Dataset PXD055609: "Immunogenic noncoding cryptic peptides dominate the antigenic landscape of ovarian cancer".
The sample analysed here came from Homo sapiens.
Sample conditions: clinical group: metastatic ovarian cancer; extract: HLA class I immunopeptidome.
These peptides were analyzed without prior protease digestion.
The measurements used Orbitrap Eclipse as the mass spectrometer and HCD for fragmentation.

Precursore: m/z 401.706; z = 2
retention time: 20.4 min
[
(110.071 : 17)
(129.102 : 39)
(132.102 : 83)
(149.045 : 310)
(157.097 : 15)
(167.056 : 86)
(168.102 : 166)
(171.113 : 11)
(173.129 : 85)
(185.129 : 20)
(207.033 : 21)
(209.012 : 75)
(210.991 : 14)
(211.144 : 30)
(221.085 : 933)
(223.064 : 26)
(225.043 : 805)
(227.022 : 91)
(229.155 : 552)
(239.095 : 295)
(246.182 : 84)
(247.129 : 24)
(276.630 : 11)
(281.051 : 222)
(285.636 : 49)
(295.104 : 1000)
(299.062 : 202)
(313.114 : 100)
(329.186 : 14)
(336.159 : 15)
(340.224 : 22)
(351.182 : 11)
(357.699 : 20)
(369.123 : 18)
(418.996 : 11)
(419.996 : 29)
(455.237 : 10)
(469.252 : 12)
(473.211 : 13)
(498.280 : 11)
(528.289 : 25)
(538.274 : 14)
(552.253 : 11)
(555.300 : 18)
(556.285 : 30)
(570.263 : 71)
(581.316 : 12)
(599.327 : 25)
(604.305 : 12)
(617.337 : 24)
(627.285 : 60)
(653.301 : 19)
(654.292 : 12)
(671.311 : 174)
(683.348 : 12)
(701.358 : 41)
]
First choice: TPRGGSDL 0.90
Modified residues: none
Formula: C32H55N11O13
Calculated mass: 801.3981 Da
Share of listed intensity explained: 8%
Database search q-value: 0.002
Protein: Repulsive guidance molecule B (RGMB, Q6NW40)
Protein positions: 415-422
Organism: Homo sapiens
Observed mass: 801.397 Da
Assigned peaks:
  671.311 b7
  132.102 y1
  701.358 y7
  556.285 b6
  528.289 a6
  247.129 y2
  653.301 b7-18
  336.159 b7(2+)
  538.274 b6-18
  469.252 b5
  683.348 y7-18
  604.305 y6
  171.113 a2
  351.182 y7(2+)